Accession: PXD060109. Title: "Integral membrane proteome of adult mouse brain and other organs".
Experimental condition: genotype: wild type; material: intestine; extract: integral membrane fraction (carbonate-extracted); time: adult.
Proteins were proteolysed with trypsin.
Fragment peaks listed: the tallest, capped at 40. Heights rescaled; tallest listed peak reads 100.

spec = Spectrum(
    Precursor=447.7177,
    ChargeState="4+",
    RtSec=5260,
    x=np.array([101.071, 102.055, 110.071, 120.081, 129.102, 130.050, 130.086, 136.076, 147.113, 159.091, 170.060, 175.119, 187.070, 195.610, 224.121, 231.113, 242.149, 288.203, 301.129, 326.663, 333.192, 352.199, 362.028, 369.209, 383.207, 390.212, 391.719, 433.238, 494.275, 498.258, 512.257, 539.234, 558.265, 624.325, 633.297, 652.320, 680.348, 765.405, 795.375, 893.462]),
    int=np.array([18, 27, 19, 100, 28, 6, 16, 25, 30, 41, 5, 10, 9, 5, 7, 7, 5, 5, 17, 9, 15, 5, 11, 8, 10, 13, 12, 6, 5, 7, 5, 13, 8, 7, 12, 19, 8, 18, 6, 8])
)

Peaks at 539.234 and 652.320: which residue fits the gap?
The residue matching the gap of 113.086 is leucine or isoleucine (L/I), residue mass 113.084.

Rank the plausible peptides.
YHTHLLQFDGEGGWK
Confidence: very strong
Competing matches: none

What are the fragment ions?
147.11 is y1 +K | 333.19 is y2 +W | 390.21 is y3 +G | 195.61 is y3++ | 224.12 is y4++ +G | 633.30 is y6 +GE | 301.13 is b2 +YH | 539.23 is b4 +TH | 652.32 is b5 +L | 326.66 is b5++ | 765.41 is b6 +L | 383.21 is b6++ | 893.46 is b7 +Q | 129.10 is y1-H2O | 130.09 is y1-NH3 | 558.27 is y5-H2O | 512.26 is b8-NH3++ | 624.33 is a5 | 187.07 is internal-GE | 242.15 is internal-LQ | 352.20 is internal-THL | 101.07 is immonium Q | 102.06 is immonium E | 110.07 is immonium H | 120.08 is immonium F | 136.08 is immonium Y | 159.09 is immonium W

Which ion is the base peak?
Ion immonium F is the peak at m/z 120.081: the immonium ion of phenylalanine.